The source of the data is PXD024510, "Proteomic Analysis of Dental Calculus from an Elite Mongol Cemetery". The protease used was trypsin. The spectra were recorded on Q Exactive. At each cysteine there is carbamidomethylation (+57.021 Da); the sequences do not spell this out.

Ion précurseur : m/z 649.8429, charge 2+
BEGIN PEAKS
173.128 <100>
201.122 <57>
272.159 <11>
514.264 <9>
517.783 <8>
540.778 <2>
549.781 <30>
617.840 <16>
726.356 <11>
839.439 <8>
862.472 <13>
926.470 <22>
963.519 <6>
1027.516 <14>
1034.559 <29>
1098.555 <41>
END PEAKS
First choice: TVATSLEM(+15.99)FRK
Match probability: 99%
Runners-up: none
Mods: oxidation on M8; Formula: C56H95N15O18S; Mass error: +0.9 ppm; Share of listed intensity explained: 100%; Bonds covered: 5 of 10; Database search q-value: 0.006; Precursor neutral mass: 1297.671 Da
Peak assignments: {"a2": 173.13, "b2": 201.12, "y9": 1098.56, "y9++": 549.78, "y9-CH4SO": 1034.56, "y7": 926.47, "p-CH4SO++": 617.84, "y8": 1027.52, "y7-CH4SO": 862.47, "y5": 726.36, "b3": 272.16, "y8++": 514.26, "y9-CH4SO++": 517.78, "y6": 839.44, "y8-CH4SO": 963.52, "y9-H2O++": 540.78}